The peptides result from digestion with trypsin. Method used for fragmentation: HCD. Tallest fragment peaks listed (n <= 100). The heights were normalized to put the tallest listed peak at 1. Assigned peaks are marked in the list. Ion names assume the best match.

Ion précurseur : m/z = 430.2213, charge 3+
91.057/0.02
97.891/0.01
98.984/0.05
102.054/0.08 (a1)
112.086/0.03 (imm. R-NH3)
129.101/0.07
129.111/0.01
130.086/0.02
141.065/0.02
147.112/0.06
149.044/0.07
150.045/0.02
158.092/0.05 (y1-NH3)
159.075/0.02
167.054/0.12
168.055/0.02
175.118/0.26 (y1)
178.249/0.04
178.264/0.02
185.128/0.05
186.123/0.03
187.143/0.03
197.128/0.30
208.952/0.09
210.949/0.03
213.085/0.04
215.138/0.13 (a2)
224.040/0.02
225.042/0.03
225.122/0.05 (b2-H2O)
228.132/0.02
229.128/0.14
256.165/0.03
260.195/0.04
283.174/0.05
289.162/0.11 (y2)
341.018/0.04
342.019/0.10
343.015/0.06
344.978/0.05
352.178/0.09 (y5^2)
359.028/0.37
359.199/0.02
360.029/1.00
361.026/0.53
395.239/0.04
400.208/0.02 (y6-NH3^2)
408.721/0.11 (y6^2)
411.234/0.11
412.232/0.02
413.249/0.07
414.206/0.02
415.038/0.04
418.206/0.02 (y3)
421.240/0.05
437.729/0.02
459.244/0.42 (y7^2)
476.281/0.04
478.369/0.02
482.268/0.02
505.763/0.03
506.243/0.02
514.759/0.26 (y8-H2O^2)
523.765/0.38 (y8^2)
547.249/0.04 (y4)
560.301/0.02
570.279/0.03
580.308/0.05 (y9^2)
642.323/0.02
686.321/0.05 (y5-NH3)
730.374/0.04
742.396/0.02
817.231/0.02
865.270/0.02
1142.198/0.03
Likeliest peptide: ELETLREENR
Estimated probability: 99%
Modifications: none | Elemental formula: C52H89N17O21 | Precursor error: +0.1 ppm | Matched intensity: 33% | Bonds covered: 9 of 9 | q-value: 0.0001 | Order not shown by the fragments: none